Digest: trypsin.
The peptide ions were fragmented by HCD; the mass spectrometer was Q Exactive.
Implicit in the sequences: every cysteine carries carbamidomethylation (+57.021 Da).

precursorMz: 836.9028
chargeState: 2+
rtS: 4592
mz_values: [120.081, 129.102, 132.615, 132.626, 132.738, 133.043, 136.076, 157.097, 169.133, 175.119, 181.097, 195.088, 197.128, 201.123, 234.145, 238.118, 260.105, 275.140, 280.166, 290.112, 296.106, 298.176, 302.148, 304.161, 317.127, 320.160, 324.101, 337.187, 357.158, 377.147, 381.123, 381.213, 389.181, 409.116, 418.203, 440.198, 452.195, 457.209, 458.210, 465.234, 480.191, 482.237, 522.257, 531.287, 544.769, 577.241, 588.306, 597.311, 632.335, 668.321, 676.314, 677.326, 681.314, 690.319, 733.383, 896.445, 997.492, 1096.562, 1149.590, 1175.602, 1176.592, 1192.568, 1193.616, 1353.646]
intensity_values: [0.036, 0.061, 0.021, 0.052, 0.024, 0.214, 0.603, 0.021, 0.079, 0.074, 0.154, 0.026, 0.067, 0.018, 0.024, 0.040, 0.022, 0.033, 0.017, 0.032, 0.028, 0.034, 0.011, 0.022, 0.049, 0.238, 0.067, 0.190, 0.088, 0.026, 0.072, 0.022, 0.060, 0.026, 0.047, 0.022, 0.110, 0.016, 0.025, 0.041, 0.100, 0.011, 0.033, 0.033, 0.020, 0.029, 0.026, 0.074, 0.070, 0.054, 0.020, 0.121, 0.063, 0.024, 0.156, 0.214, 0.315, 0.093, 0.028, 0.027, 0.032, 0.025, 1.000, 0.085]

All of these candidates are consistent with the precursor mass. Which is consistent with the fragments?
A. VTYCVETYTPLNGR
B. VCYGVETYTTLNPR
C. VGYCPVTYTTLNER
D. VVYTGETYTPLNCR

C; VGYCPVTYTTLNER. Matched b and y ions per candidate: 3 for A, 5 for B, 18 for C and 1 for D.

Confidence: 0.99
Peaks accounted for: 129.102 a2 | 133.043 C(cam) immonium | 136.076 Y immonium | 157.097 b2 | 169.133 internal PV-CO | 175.119 y1 | 197.128 internal PV | 201.123 internal VT | 280.166 internal PVT-H2O | 296.106 internal YC-CO | 298.176 internal PVT | 302.148 b3-H2O | 304.161 y2 | 320.160 b3 | 324.101 internal YC | 357.158 internal CPV | 381.123 internal GYC | 418.203 y3 | 452.195 a4 | 465.234 internal VTYT | 480.191 b4 | 531.287 y4 | 577.241 b5 | 588.306 y10-H2O^2 | 597.311 y10^2 | 632.335 y5 | 668.321 y11-H2O^2 | 676.314 b6 | 677.326 y11^2 | 733.383 y6 | 896.445 y7 | 997.492 y8 | 1096.562 y9 | 1175.602 y10-H2O | 1176.592 y10-NH3 | 1193.616 y10 | 1353.646 y11